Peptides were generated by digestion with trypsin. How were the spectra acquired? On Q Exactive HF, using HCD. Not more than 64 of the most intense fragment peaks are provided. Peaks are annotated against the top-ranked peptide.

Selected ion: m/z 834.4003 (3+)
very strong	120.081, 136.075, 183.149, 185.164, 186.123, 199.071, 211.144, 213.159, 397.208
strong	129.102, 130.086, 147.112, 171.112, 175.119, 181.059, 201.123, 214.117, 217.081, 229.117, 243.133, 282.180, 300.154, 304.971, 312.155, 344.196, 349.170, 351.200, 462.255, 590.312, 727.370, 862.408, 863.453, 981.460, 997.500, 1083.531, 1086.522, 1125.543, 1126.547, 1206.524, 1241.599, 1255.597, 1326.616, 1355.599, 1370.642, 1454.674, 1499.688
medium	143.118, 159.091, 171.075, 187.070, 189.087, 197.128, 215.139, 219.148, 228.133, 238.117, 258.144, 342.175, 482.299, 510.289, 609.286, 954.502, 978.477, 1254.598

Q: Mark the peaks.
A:
m/z 129.102: y1-H2O+
m/z 130.086: y1-NH3+
m/z 136.075: imm Y
m/z 147.112: y1+
m/z 189.087: a2+
m/z 199.071: b2-H2O+
m/z 217.081: b2+
m/z 282.180: int(PLA)
m/z 300.154: int(LAD)
m/z 312.155: b3-H2O+
m/z 349.170: y3+
m/z 397.208: int(PLAD)
m/z 462.255: y4+
m/z 510.289: int(PLADL)
m/z 590.312: y5+
m/z 727.370: y6+
m/z 954.502: y8+
m/z 981.460: y17++
m/z 1083.531: y9+
m/z 1086.522: y19++
m/z 1241.599: y11+
m/z 1370.642: y12+
m/z 1499.688: y13+

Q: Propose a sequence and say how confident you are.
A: ESLPLADLYEESAENLHQLSDK 99%

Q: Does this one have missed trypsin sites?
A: No site was missed.

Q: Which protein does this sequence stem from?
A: Mdm2-binding protein (Mtbp, Q8BJS8), residues 136 to 157.